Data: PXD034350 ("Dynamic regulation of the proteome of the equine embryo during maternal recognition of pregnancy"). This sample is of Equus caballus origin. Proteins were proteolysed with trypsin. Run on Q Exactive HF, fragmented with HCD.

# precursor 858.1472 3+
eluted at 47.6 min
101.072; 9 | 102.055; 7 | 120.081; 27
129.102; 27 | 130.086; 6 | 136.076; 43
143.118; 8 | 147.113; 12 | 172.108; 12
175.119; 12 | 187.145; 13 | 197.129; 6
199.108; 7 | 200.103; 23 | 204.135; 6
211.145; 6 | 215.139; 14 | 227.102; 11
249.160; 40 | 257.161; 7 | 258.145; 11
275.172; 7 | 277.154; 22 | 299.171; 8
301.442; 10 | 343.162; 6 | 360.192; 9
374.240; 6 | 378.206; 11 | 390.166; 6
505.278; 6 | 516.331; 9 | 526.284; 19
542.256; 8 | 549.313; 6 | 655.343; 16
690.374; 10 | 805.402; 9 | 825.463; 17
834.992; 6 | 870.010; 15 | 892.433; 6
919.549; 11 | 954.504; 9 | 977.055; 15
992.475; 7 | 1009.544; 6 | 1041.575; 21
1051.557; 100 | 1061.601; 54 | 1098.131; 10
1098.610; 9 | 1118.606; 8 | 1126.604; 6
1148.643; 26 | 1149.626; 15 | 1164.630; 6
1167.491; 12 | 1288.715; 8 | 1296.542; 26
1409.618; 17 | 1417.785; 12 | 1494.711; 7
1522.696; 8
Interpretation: YLTLEDVAELVRPSPLTLSTVQK (prob. 0.90)
Chemical formula: C116H194N28O37; Theoretical neutral mass: 2571.4160 Da; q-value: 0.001; Protein: Tripeptidyl-peptidase 1 (TPP1, F6TJX5); Taxon: Equus caballus; Precursor neutral mass: 2571.420 Da; Order not fixed by the main ion series: Y1-L2, A8-T20
Fragment ions:
| m/z | ion |
|---|---|
| 101.07 | imm Q |
| 102.06 | imm E |
| 129.10 | y1-18 |
| 130.09 | y1-17 |
| 136.08 | imm Y |
| 147.11 | y1 |
| 249.16 | a2 |
| 257.16 | y2-18 |
| 258.15 | y2-17 |
| 275.17 | y2 |
| 277.15 | b2 |
| 360.19 | b3-18 |
| 374.24 | y3 |
| 378.21 | b3 |
| 870.01 | y16(2+) |
| 919.55 | y17(2+) |
| 977.06 | y18(2+) |
| 1041.58 | y19(2+) |
| 1098.13 | y20(2+) |
| 1148.64 | y21(2+) |
| 1149.63 | b21(2+) |